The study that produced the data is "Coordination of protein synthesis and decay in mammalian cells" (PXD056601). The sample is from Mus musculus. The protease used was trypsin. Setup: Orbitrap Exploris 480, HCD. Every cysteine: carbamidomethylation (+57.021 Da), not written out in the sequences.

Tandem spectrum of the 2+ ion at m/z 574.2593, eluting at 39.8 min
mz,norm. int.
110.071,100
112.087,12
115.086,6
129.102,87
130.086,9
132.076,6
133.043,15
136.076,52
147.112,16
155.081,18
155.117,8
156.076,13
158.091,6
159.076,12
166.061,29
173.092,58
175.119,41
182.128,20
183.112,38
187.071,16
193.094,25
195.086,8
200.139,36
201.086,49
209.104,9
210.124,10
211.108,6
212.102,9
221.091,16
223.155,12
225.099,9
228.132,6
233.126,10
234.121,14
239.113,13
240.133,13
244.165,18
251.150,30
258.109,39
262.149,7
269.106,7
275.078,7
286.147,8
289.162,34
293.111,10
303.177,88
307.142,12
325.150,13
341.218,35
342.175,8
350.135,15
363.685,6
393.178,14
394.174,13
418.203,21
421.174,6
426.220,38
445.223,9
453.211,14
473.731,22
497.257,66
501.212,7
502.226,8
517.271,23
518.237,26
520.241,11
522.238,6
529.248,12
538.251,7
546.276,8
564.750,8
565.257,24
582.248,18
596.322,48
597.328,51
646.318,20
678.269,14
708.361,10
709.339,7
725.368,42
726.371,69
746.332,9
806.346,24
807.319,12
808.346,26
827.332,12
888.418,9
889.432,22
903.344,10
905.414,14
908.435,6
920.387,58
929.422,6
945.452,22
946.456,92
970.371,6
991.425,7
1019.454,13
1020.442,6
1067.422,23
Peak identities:
175.119	y1 +R
303.177	y2 +Q
418.203	y3 +D
517.271	y4 +V
646.318	y5 +E
806.346	y6 +C
920.387	y7 +N
1019.454	y8 +V
228.132	b2 +QV
342.175	b3 +N
158.091	y1-NH3
286.147	y2-NH3
210.124	b2-H2O
211.108	b2-NH3
325.150	b3-NH3
827.332	b7-H2O
200.139	a2
565.257	p-H2O++
112.087	imm R-NH3
133.043	imm C(cam)
Shortlist:
1. QVNCEVDQR 0.99
PTMs: only the fixed ones
Theoretical neutral mass: 1146.5088 Da
Cleavages seen: 8 of 8